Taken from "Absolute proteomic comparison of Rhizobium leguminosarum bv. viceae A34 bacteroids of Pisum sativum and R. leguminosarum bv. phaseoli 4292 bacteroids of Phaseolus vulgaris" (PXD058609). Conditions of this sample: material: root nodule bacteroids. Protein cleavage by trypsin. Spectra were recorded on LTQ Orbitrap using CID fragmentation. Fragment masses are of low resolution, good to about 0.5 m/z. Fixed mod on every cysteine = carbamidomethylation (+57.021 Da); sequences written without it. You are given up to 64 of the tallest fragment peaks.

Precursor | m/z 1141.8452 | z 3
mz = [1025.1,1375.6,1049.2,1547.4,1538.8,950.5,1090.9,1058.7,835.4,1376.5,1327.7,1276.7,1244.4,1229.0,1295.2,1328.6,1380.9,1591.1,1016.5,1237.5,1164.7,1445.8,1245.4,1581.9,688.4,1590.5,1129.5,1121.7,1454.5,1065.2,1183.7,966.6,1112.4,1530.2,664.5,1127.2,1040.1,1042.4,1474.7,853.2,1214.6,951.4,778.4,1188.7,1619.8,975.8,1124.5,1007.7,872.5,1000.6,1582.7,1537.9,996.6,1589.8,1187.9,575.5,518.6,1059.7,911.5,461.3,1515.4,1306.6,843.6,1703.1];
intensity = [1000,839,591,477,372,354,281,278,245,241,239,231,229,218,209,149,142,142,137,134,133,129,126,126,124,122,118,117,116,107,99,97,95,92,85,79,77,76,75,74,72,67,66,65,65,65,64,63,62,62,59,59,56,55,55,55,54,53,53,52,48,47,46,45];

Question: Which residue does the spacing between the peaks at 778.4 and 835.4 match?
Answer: The residue matching the gap of 57.0 is glycine (G), residue mass 57.0.

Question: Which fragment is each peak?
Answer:
778.4: y6
835.4: y7
950.5: y8
1164.7: y10
1327.7: y11
1474.7: y12
1025.1: y17++
1090.9: y18++
1183.7: y20++
1276.7: y21++
1042.4: y26+++
872.5: b8
1058.7: b9
1129.5: b10
1244.4: b11
1375.6: b12
688.4: b12++
1049.2: b18++
1187.9: b20++
1237.5: b21++
1295.2: b22++
1380.9: b24++
1454.5: b25++
1547.4: b26++
1591.1: b27++
1112.4: b10-NH3
966.6: b17-H2O++
1040.1: b18-H2O++
1121.7: b19-H2O++
1581.9: b27-H2O++
664.5: y5 or y11++
1229.0: b21-H2O++ or b21-NH3++
951.4: y8 M+1
1059.7: b9 M+1
1245.4: b11 M+1
1328.6: y11 M+1
1376.5: b12 M+1

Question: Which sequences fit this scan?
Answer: NANSTDRLWADMPFTDNFYDVDGNFWSPK
Estimated probability: 0.99
Other candidates: -